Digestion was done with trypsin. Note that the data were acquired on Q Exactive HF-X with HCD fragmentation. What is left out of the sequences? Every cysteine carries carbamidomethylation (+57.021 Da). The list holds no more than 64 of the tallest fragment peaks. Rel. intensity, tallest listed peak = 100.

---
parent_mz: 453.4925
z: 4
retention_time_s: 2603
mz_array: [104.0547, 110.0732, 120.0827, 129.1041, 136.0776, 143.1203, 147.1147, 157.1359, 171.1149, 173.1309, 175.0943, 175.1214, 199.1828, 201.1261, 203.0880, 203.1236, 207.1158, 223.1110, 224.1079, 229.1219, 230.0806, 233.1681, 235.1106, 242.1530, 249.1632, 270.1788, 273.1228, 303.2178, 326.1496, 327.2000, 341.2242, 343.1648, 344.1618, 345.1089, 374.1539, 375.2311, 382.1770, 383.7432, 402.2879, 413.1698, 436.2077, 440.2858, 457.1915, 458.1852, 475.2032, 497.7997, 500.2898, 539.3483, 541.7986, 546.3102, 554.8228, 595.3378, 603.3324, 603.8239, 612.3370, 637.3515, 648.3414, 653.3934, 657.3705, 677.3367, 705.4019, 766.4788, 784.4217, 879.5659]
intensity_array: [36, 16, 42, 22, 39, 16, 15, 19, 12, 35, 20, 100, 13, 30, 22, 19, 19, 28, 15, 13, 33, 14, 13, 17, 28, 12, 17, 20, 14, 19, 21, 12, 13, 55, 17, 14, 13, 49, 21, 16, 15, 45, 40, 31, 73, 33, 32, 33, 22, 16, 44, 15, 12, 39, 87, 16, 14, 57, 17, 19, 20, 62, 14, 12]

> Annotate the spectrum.
175.12 y1, 612.34 y10^2, 475.20 b5, 766.48 y6, 653.39 y5, 345.11 internal-DND, 383.74 y6^2, 440.29 y7^2, 554.82 y9^2, 457.19 b5-H2O, 603.82 y10-NH3^2, 104.05 imm M, 230.08 internal-DN, 497.80 y8^2, 539.35 y4, 201.13 internal-LD-CO, 203.09 b2, 341.22 internal-ILN, 402.29 y3, 303.22 y2, 175.09 a2, 327.20 y5^2, 273.12 internal-GNT, 374.15 b4, 546.31 y9-NH3^2, 110.07 imm H, 375.23 y6-NH3^2, 229.12 internal-LD, 344.16 internal-AGNT, 270.18 y4^2, 603.33 y10-H2O^2, 879.57 y7, 343.16 internal-LDN

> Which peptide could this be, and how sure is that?
MAGNTLDNDILNHVKR, probability 99%

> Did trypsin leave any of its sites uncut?
1: after K15.

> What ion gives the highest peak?
The identity of the m/z 175.1214 peak is y1: the last residue (R), charge 1+.